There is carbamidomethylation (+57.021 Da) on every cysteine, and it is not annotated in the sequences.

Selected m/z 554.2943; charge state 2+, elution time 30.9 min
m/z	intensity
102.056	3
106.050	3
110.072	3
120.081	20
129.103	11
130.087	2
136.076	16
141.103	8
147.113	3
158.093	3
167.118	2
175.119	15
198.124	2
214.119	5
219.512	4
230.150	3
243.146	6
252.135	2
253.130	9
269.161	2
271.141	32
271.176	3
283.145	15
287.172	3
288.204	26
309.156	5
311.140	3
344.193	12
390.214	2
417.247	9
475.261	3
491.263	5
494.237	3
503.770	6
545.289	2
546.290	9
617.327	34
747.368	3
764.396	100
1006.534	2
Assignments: imm. E 102.056 | imm. F 120.081 | y1-NH3 158.093 | y1 175.119 | y2-NH3 271.176 | y2 288.204 | b2 344.193 | int. K(gg)F 390.214 | y3 417.247 | b3 491.263 | y7²⁺ 503.770 | parent-H2O²⁺ 545.289 | y4 546.290 | y5 617.327 | y6-NH3 747.368 | y6 764.396 | y7 1006.534
Interpretation: TK(gg)FAEELR, very high, 99%
Explained intensity: 64%
Cleavages seen: 7 of 7
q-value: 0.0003
From protein: Apolipoprotein L6 (APOL6, Q9BWW8)
Neutral mass: 1106.574 Da

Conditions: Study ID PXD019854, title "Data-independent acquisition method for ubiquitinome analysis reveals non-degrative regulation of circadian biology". Material from Homo sapiens was analysed. Sample conditions: strain: U2OS; material: cells; treatment: MG132 (proteasome inhibitor); dose: 10 µM; time: 4 h; medium: DMEM with 10% fetal bovine serum; extract: diGly (K-ε-GG) antibody enrichment; fraction: pool P2. Protease: trypsin. Spectra were acquired by HCD fragmentation; the instrument was Q Exactive.